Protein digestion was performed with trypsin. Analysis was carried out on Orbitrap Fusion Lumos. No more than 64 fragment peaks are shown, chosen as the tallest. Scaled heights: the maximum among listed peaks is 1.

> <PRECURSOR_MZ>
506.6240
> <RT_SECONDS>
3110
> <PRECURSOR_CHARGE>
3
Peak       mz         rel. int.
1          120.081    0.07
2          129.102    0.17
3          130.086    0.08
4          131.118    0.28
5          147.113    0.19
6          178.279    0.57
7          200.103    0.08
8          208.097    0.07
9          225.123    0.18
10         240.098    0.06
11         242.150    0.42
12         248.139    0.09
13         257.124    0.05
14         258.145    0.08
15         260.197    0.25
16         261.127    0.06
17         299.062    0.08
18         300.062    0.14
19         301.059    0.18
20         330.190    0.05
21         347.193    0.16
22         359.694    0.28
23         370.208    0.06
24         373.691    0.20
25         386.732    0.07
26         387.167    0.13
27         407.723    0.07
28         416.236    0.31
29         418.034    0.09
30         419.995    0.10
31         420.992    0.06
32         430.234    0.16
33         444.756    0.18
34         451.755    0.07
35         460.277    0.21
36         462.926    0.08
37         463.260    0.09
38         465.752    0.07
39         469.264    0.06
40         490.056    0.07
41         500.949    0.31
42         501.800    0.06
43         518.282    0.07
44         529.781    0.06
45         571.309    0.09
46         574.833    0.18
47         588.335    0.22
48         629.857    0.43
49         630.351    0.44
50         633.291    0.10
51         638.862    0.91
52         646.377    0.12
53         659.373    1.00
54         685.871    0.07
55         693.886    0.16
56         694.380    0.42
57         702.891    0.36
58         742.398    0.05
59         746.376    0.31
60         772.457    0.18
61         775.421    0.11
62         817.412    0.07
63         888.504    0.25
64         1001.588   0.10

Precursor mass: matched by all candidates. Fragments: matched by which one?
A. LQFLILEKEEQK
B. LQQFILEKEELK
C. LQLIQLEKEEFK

Select B (LQQFILEKEELK). Ion matches (b and y): 4 for A, 13 for B and 4 for C.

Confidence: secure, 99%
Matched peaks:
120.081	imm F
129.102	y1-H2O
130.086	y1-NH3
147.113	y1
225.123	b2-NH3
242.150	b2
257.124	internal QQ
258.145	internal EK
260.197	y2
370.208	b3
444.756	y7(2+)
500.949	precursor-NH3(3+)
518.282	y4
574.833	y9(2+)
629.857	y10-H2O(2+)
638.862	y10(2+)
646.377	y5
693.886	y11-H2O(2+)
694.380	y11-NH3(2+)
702.891	y11(2+)
775.421	y6
888.504	y7
1001.588	y8